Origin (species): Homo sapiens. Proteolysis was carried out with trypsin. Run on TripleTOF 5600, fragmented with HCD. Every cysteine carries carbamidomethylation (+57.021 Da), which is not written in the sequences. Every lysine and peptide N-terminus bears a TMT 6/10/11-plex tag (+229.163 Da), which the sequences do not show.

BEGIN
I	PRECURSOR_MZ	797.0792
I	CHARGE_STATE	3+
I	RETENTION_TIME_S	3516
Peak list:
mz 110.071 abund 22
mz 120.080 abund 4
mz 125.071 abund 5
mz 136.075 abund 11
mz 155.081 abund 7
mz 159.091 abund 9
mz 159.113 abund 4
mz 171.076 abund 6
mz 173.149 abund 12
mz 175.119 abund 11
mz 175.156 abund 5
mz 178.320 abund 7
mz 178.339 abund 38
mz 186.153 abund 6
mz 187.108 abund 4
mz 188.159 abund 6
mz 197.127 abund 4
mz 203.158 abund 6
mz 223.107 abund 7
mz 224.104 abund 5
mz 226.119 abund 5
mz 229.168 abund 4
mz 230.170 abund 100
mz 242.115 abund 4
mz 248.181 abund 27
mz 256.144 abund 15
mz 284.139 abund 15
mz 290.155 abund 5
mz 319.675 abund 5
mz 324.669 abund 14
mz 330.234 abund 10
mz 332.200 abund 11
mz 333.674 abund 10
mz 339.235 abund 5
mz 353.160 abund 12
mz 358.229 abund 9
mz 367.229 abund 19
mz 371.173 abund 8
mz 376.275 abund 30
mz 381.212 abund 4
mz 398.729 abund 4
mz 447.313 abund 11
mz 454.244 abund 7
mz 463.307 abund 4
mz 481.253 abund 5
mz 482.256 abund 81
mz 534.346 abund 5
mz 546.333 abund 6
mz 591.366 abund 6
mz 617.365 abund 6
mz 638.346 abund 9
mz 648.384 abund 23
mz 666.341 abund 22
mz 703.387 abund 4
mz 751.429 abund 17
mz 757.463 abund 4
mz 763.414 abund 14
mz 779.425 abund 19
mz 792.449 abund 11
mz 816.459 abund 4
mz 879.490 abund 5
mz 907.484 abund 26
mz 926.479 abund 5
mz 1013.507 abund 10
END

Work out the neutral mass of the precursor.
Subtract 1.00728 from the m/z and multiply the result by 3: 2388.216 Da.

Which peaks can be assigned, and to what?
mz,ion
110.071,Imm-H
136.075,Imm-Y
159.091,Imm-W
159.113,SV-CO internal
187.108,SV internal
226.119,QP internal
230.170,whole tag
256.144,PW-CO internal
284.139,PW internal
290.155,b3++
324.669,b4-H2O++
333.674,b4++
339.235,a1+
353.160,PWS-H2O internal
367.229,b1+
371.173,PWS internal
376.275,y1+
381.212,b5-H2O++
447.313,y2+
454.244,b6++
482.256,b2+
534.346,y3+
591.366,y4+
638.346,a4+
648.384,y5+
666.341,b4+
751.429,a5+
763.414,y6+
779.425,b5+
879.490,a6+
907.484,b6+
926.479,y7+
1013.507,y8+

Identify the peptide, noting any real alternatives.
HDPSLQPWSVSYDGGSAK [very strong, 99%]

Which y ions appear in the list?
y1, y2, y3, y4, y5, y6, y7 and y8.

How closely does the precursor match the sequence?
From the calculated m/z, 797.0778, an error of +1.8 ppm follows.

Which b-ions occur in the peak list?
b1, b2, b3, b4, b5 and b6.